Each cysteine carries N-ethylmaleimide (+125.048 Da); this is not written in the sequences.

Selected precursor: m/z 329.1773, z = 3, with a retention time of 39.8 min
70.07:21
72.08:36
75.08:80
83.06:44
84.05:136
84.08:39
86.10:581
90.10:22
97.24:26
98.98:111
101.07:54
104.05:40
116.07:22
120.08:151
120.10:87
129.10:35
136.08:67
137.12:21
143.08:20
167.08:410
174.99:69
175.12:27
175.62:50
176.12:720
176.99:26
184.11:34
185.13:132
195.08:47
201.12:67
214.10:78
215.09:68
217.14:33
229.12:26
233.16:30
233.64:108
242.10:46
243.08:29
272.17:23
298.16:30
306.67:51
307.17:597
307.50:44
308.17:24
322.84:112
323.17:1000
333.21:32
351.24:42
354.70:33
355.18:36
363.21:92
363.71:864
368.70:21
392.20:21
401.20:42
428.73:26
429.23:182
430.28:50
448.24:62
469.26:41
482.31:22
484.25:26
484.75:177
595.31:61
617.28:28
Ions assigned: y1 = 185.13, y2 = 351.24, y2(2+) = 176.12, y3(2+) = 233.64, y4(2+) = 307.17, y5(2+) = 363.71, y6(2+) = 429.23, b6(2+) = 401.20, b2-H2O = 242.10, b2-NH3 = 243.08, b3-H2O = 355.18, b5-H2O = 617.28, b6-H2O(2+) = 392.20, a1 = 101.07, parent-H2O(3+) = 323.17, imm. Q-NH3 = 84.05, imm. L/I = 86.10, imm. M = 104.05, imm. F = 120.08
Candidate sequences:
- QMLFDR[Label:13C(6)15N(4)]R[Label:13C(6)15N(4)], probability 0.99
Share of listed intensity explained: 66% | Protein: FI21236p1 (rump, Q9VHC7) | Neutral mass: 984.510 Da

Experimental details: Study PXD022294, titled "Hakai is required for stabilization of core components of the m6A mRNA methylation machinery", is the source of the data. The sample derives from Drosophila melanogaster. The protease here was trypsin. Which instrument and fragmentation? Q Exactive Plus and HCD.